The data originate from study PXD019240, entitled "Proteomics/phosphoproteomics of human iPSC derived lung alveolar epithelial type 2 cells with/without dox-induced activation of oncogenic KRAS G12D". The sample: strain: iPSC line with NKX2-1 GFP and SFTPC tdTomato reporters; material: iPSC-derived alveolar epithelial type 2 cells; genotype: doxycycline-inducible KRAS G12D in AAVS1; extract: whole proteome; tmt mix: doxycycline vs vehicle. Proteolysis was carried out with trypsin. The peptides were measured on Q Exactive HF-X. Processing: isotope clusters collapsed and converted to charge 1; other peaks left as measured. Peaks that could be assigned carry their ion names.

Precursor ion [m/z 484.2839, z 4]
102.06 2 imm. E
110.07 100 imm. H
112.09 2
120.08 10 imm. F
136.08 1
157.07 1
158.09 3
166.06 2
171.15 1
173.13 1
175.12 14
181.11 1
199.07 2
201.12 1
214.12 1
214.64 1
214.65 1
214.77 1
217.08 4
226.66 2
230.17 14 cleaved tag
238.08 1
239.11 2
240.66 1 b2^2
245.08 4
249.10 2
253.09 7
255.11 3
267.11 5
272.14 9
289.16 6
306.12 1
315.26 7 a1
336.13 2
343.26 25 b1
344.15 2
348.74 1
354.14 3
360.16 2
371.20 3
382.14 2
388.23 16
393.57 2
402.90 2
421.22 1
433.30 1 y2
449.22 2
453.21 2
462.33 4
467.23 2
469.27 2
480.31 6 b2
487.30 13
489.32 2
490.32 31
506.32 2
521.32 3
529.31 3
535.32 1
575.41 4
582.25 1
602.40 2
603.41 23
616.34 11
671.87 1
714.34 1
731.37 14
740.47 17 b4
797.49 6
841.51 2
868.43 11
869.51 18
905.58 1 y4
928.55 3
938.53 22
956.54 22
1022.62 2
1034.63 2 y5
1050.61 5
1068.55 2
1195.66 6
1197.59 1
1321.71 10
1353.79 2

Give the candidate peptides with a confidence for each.
(+229.16)-LHLFC(+57.02)EK(+229.16)DGK(+229.16) - 0.99

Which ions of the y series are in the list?
y2, y4 and y5.

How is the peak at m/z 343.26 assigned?
m/z: 343.26 | Ion: b1 | Description: the first residue (L), charge 1+

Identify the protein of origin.
E3 ubiquitin-protein ligase TRIM21 (TRIM21, P19474), residues 99 to 108.

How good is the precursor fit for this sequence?
Computed m/z 484.2839, giving +0.1 ppm error.